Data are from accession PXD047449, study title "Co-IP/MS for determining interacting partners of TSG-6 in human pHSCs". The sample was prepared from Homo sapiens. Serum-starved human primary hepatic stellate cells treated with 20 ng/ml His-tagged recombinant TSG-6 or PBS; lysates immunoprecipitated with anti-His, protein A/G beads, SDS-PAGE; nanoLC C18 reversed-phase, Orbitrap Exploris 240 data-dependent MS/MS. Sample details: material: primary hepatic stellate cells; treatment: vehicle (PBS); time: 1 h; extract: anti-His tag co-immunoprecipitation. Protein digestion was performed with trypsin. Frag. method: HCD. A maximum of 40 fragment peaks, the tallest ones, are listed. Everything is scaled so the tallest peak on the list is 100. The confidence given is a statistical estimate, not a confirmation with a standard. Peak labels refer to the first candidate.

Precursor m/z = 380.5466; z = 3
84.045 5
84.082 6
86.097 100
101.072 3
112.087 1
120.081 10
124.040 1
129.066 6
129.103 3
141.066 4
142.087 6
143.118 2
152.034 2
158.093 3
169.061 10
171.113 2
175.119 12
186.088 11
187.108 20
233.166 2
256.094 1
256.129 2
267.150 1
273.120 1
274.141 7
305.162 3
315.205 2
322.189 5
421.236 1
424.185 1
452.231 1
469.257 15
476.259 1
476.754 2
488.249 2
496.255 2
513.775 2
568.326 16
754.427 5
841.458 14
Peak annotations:
86.097 immonium L/I
568.326 y4
469.257 y3
841.458 y6
175.119 y1
186.088 int GQ
120.081 immonium F
274.141 int SK(+58.01)
322.189 y2
754.427 y5
84.045 immonium Q-NH3
305.162 y2-NH3
158.093 y1-NH3
101.072 immonium Q
171.113 b2
143.118 a2
476.754 y7-NH3²⁺
256.129 int SK(+58.01)-H2O
513.775 y8²⁺
273.120 int GQS
421.236 y6²⁺
452.231 y3-NH3
112.087 immonium R-NH3
476.259 y7-H2O²⁺
Potential peptides:
#1 IGQSK(+58.01)VFFR	75%